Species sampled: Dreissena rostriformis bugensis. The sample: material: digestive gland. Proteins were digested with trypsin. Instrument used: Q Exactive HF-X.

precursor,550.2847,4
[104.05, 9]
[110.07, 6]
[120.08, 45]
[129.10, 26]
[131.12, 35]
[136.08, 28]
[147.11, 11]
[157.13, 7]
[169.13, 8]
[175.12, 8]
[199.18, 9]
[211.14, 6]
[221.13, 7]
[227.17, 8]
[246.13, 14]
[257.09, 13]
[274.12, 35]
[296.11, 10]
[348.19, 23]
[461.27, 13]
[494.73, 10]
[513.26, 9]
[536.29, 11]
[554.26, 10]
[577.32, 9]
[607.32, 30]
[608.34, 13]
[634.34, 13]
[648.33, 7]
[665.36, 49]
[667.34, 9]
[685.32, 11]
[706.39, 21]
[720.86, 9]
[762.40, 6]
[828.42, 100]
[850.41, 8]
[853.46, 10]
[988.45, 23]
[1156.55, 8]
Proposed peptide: LMKPPLYEFTSEQGPPHAR [weak, 60%]
Precursor neutral mass: 2197.110 Da
Peak identities:
[104.05, 9] = imm M
[110.07, 6] = imm H
[120.08, 45] = imm F
[129.10, 26] = unassigned
[131.12, 35] = unassigned
[136.08, 28] = imm Y
[147.11, 11] = unassigned
[157.13, 7] = unassigned
[169.13, 8] = unassigned
[175.12, 8] = y1
[199.18, 9] = unassigned
[211.14, 6] = unassigned
[221.13, 7] = unassigned
[227.17, 8] = unassigned
[246.13, 14] = unassigned
[257.09, 13] = unassigned
[274.12, 35] = unassigned
[296.11, 10] = unassigned
[348.19, 23] = unassigned
[461.27, 13] = unassigned
[494.73, 10] = unassigned
[513.26, 9] = unassigned
[536.29, 11] = unassigned
[554.26, 10] = unassigned
[577.32, 9] = y5
[607.32, 30] = unassigned
[608.34, 13] = unassigned
[634.34, 13] = y6
[648.33, 7] = unassigned
[665.36, 49] = unassigned
[667.34, 9] = unassigned
[685.32, 11] = unassigned
[706.39, 21] = unassigned
[720.86, 9] = unassigned
[762.40, 6] = y7
[828.42, 100] = unassigned
[850.41, 8] = unassigned
[853.46, 10] = unassigned
[988.45, 23] = unassigned
[1156.55, 8] = unassigned
Apparently also in the isolation window: LPAGGVGDMFVATC(+57.02)KK (3+, m/z 550.95): y1 (147.11), b2 (211.14), y4 (536.29), y5 (607.32), b8 (667.34), y6 (706.39), y7 (853.46), y10 (1156.55)